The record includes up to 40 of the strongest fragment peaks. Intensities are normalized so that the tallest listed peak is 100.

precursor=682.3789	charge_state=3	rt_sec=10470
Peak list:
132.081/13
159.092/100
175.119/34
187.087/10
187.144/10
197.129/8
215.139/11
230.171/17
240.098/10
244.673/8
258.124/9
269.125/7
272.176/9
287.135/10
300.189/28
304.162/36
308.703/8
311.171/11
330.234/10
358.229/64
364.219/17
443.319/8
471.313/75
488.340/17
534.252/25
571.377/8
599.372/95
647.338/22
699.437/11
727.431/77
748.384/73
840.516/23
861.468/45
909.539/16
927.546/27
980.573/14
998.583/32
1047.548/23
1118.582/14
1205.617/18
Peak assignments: 175.119 is y1 +R, 304.162 is y2 +E, 534.252 is y4 +TE, 647.338 is y5 +L, 748.384 is y6 +T, 861.468 is y7 +L, 1047.548 is y8 +W, 1118.582 is y9 +A, 1205.617 is y10 +S, 358.229 is b1 +[TMT6plex]-Q, 471.313 is b2 +L, 599.372 is b3 +Q, 727.431 is b4 +Q, 840.516 is b5 +L, 927.546 is b6 +S, 998.583 is b7 +A, 287.135 is y2-17, 909.539 is b6-18, 980.573 is b7-18, 330.234 is a1, 443.319 is a2, 571.377 is a3, 699.437 is a4, 187.144 is int(LT-28), 197.129 is int(LT-18), 215.139 is int(LT), 258.124 is int(AW), 159.092 is immonium W, 230.171 is intact tag
Ranking:
* [TMT6plex]-QLQQLSAWLTLTEER (prob. 99%)
Modifications: a TMT 6/10/11-plex tag on the N-terminus
Elemental formula: C88[13C]4H150N23[15N]O28
Theoretical neutral mass: 2044.1156 Da
Intensity explained: 87%
Bonds covered: 13 of 14

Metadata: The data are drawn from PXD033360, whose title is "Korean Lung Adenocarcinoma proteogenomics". The specimen is from Homo sapiens. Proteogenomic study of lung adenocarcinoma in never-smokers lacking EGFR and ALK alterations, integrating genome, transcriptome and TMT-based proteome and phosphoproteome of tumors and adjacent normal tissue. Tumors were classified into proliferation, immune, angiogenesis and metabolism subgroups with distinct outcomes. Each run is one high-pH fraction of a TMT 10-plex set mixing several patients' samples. Recorded for this sample: material: lung tissue; clinical group: never-smoker lung adenocarcinoma without EGFR or ALK alteration; extract: tryptic peptides, high-pH reversed-phase fraction, global proteome; fraction: 16. Peptides were produced with trypsin as the protease. Instrument = Q Exactive; fragmentation = HCD.